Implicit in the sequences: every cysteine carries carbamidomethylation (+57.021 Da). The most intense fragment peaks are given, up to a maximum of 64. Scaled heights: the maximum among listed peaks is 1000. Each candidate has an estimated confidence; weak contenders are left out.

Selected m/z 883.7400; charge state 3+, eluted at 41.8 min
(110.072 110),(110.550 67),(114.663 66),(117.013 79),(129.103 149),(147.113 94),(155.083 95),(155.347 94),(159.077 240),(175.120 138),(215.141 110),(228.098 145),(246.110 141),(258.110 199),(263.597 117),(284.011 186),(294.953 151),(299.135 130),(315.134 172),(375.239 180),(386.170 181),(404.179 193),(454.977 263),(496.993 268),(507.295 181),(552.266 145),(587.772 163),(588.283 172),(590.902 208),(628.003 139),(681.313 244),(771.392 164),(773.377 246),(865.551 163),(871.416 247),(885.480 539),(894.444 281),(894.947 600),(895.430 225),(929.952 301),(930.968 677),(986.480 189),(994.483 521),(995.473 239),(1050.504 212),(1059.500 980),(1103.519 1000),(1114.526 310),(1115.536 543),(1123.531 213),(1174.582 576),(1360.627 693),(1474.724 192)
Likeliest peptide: TGSSAQ[+0.9840]EEASGVALGEAPDHSYESLR
Conf.: 0.60
Lower-ranked matches: TGSSAQEEASGVALGEAPDHSYESLR selected as M+1 (prob. 0.30)
Protein match: Delta(3,5)-Delta(2,4)-dienoyl-CoA isomerase, mitochondrial (ECH1, Q13011) | Organism: Homo sapiens | Neutral mass: 2648.198 Da
Peaks accounted for (first sequence): {"immonium H": 110.072, "b2": 159.077, "y1": 175.120, "b3-H2O": 228.098, "b3": 246.110, "int GEA": 258.110, "b4-H2O": 315.134, "y3": 375.239, "b5-H2O": 386.170, "b5": 404.179, "y9^2+": 552.266, "y10^2+": 587.772, "y17^2+": 894.444, "y17^2+ M+1": 894.947, "y18^2+": 929.952, "y19^2+": 994.483, "y20-NH3^2+": 1050.504, "y9": 1103.519, "y21-H2O^2+": 1114.526, "y21^2+": 1123.531, "y12": 1360.627}

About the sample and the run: The sample comes from Homo sapiens. The fragments were produced by HCD.